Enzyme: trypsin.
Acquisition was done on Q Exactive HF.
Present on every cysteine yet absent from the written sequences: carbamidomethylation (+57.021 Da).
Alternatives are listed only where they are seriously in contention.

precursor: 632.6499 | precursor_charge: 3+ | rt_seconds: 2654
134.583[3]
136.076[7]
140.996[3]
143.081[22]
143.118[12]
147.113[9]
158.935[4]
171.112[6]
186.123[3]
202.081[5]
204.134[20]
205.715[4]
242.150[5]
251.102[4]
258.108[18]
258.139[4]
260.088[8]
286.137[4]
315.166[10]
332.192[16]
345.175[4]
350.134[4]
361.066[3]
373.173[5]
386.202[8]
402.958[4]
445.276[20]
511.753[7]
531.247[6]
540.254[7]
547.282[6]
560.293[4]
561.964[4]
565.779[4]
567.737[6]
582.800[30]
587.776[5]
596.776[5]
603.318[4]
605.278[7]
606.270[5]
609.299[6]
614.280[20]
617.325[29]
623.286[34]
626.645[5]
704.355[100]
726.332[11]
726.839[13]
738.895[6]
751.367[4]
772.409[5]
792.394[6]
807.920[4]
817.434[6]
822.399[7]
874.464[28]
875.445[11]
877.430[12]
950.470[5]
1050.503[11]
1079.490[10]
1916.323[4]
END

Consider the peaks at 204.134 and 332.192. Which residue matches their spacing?
The step is 128.058; glutamine (Q) has residue mass 128.059 and matches it.

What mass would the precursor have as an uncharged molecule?
1894.928 Da, calculated as (m/z − 1.00728) × 3.

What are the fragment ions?
147.113 y(1) +K
204.134 y(2) +G
332.192 y(3) +Q
445.276 y(4) +I
617.325 y(6) +GD
704.355 y(7) +S
817.434 y(8) +I
874.464 y(9) +G
877.430 y(16)++
143.081 b(2) +AA
258.108 b(3) +D
792.394 b(7)
1079.490 b(10) +TEG
540.254 b(10)++
726.332 b(14)++
186.123 y(2)-H2O
315.166 y(3)-NH3
531.247 b(5)-H2O
626.645 prec-H2O+++
143.118 int GI-CO
171.112 int GI
242.150 int IQ
260.088 int SGD
286.137 int GDI
345.175 int KDT
350.134 int ADY
373.173 int ISGD
136.076 imm. Y
726.839 b(14)++ 13C

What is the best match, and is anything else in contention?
{"AADYKKDTEGISGDIQGK": "near certain, 99%"}

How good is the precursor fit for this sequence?
Theoretical m/z 632.6497; mass error +0.3 ppm.

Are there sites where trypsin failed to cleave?
2, located after K5 and K6.

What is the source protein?
Lipoprotein (BATR1942_00260, A0ABN3Z639), residues 174 to 191.

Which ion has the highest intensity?
You are looking at y(7) at m/z 704.355, which corresponds to the last 7 residues (SGDIQGK), charge 1+.